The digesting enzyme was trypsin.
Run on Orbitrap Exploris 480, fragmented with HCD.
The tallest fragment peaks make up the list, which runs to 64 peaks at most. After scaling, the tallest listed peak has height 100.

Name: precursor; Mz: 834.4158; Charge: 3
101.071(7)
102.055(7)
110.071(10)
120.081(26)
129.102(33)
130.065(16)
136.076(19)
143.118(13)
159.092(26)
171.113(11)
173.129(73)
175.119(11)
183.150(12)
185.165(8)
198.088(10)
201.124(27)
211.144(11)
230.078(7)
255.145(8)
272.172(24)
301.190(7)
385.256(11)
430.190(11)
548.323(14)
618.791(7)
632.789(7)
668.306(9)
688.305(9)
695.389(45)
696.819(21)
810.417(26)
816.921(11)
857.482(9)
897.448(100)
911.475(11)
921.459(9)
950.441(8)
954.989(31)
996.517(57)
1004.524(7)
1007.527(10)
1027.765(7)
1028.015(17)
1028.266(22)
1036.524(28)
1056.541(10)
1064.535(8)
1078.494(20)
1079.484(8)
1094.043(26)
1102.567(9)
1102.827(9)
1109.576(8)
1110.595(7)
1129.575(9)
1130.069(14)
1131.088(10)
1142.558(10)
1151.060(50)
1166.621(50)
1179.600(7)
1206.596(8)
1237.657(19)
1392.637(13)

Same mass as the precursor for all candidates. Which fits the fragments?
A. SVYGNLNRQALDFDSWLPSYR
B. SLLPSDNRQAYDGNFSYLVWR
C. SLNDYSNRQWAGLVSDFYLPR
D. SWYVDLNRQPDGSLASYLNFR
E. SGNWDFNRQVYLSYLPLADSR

(C)
Count of matched b and y ions: 1 for A, 3 for B, 23 for C, 1 for D and 1 for E.

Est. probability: 99%
Fragment ions: y1+ = 175.119 | y2+ = 272.172 | y3+ = 385.256 | y4+ = 548.323 | y5+ = 695.389 | y6+ = 810.417 | y7+ = 897.448 | y8+ = 996.517 | y10+ = 1166.621 | y11+ = 1237.657 | y15++ = 911.475 | y16++ = 954.989 | y17++ = 1036.524 | y18++ = 1094.043 | y19++ = 1151.060 | b2+ = 201.124 | b4+ = 430.190 | b8+ = 950.441 | b9+ = 1078.494 | b10++ = 632.789 | b11++ = 668.306 | b12+ = 1392.637 | b12++ = 696.819 | y2-NH3+ = 255.145 | y17-NH3++ = 1028.015 | y19-NH3++ = 1142.558 | b12-NH3++ = 688.305 | a2+ = 173.129 | internal-GL-CO = 143.118 | internal-GL = 171.113 | internal-LP-CO = 183.150 | internal-LP = 211.144 | internal-ND = 230.078 | imm Q = 101.071 | imm F = 120.081 | imm Y = 136.076 | imm W = 159.092